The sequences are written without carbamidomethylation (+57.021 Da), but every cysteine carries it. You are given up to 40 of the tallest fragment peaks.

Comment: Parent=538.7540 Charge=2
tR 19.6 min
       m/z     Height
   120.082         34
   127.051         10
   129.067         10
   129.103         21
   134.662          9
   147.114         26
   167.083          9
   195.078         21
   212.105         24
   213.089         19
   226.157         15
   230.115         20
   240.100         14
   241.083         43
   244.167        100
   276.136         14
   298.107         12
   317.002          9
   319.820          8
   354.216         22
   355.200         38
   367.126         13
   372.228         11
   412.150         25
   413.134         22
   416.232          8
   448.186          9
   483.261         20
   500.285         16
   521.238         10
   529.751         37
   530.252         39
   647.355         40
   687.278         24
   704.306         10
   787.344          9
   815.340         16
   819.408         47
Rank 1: QEGDFQQPK [secure, 99%]
Explained intensity: 80%
Bonds covered: 6 of 8
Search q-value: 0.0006
Source protein: Titin isoform X1 (LOC113495447, A0A7E5VNR1)
Position in protein: 1261-1269
Measured neutral mass: 1075.493 Da
Order taken from the database: Q1-E2, G3-D4
Peak identities: 244.167: y(2), 819.408: y(7), 241.083: b(2)-NH3, 647.355: y(5), 530.252: precursor-NH3++, 355.200: y(3)-NH3, 529.751: precursor-H2O++, 120.082: imm F, 147.114: y(1), 412.150: b(4)-H2O, 687.278: b(6)-H2O, 413.134: b(4)-NH3, 354.216: y(3)-H2O, 129.103: y(1)-H2O, 230.115: a(2), 483.261: y(4)-NH3, 815.340: b(7)-H2O, 500.285: y(4), 226.157: y(2)-H2O, 240.100: b(2)-H2O, 276.136: internal FQ, 298.107: b(3)-NH3, 372.228: y(3), 448.186: internal GDFQ

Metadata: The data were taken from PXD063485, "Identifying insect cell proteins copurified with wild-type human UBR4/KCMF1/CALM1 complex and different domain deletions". The sample was sourced from Trichoplusia ni. Recorded for this sample: strain: High Five cells; material: purified recombinant human UBR4/KCMF1/CALM1 complex with copurified insect proteins; extract: HisTrap affinity and size-exclusion purification. For digestion, trypsin was used. Spectra were acquired by HCD fragmentation; the instrument was Orbitrap Exploris 480.